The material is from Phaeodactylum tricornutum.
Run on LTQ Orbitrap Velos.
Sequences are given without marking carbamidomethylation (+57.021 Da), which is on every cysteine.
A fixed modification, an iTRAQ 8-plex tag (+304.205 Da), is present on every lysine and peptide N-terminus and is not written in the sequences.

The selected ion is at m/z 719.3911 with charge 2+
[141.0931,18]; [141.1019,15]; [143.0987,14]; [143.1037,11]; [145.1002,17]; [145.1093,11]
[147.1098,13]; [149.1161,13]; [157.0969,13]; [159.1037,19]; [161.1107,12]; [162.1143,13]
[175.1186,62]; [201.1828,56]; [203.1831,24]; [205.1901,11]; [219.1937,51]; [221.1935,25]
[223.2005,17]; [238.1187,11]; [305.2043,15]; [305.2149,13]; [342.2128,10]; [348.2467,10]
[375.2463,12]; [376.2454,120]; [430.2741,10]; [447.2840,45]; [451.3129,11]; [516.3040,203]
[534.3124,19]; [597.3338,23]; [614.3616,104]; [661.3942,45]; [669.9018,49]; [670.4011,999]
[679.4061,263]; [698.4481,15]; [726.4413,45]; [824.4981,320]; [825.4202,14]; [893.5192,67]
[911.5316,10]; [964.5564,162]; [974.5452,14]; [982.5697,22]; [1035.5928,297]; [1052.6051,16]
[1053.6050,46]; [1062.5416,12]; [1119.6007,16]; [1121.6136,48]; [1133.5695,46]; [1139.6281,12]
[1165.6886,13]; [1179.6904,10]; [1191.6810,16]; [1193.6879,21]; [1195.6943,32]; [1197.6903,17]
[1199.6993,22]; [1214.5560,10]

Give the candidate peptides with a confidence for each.
AAS[+79.9663]PLPSAAIR, 0.99

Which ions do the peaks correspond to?
y1 (175.1186); y4 (430.2741); y6 (614.3616); y8 (824.4981); y10 (1062.5416); b1 (376.2454); b2 (447.2840); y3-NH3 (342.2128); y6-NH3 (597.3338); y9-H3PO4 (893.5192); y10-H3PO4 (964.5564); b3-H3PO4 (516.3040); b5-H3PO4 (726.4413); b9-H3PO4 (1052.6051); b10-H3PO4 (1165.6886); a1 (348.2467); parent-H3PO4^2 (670.4011); intact tag (305.2149)

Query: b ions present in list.
b1 and b2.